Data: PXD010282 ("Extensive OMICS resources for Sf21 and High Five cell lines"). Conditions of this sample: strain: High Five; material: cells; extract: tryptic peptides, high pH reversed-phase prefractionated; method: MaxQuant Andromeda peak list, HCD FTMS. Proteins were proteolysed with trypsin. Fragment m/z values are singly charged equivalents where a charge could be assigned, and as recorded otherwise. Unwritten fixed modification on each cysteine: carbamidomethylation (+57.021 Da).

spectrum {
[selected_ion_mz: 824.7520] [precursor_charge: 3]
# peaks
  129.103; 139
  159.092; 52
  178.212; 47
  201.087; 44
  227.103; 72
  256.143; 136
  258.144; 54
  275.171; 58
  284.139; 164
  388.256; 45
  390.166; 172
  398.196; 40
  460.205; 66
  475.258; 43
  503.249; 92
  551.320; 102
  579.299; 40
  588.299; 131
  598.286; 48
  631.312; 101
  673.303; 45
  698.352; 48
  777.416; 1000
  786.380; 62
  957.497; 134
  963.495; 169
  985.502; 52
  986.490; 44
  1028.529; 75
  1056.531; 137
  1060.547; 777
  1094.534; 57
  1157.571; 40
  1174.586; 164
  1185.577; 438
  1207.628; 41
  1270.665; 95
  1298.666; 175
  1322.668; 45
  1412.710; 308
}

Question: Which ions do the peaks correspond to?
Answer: 129.103 [y_1-H2O+]; 159.092 [imm. W]; 201.087 [internal AE]; 227.103 [internal PE]; 256.143 [internal PW-CO]; 258.144 [y_2-NH3+]; 275.171 [y_2+]; 284.139 [internal PW]; 388.256 [y_3+]; 390.166 [internal PEY]; 460.205 [b_4+]; 503.249 [internal PEYI]; 551.320 [y_4+]; 588.299 [b_5+]; 631.312 [internal PEYIQ]; 673.303 [internal PWPEY]; 777.416 [y_6+]; 786.380 [internal PWPEYI]; 957.497 [a_10+]; 963.495 [y_7+]; 985.502 [b_10+]; 1056.531 [b_11+]; 1060.547 [y_8+]; 1157.571 [y_9-NH3+]; 1174.586 [y_9+]; 1185.577 [b_12+]; 1270.665 [a_13+]; 1298.666 [b_13+]; 1412.710 [b_14+]

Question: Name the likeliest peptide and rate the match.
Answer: KTDDKPSGGVAELNPWPEYIQK
Confidence: 0.99
Other possibilities: none

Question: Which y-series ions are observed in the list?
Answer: y2, y3, y4, y6, y7, y8 and y9.

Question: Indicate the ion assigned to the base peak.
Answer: The peak at m/z 777.416 belongs to y_6+, i.e. the last 6 residues (PEYIQK), charge 1+.

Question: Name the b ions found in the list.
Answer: b4, b5, b10, b11, b12, b13 and b14.

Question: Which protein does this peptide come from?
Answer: threonine--tRNA ligase (LOC113502506, A0A7E5WGS5, Trichoplusia ni), residues 44 to 65.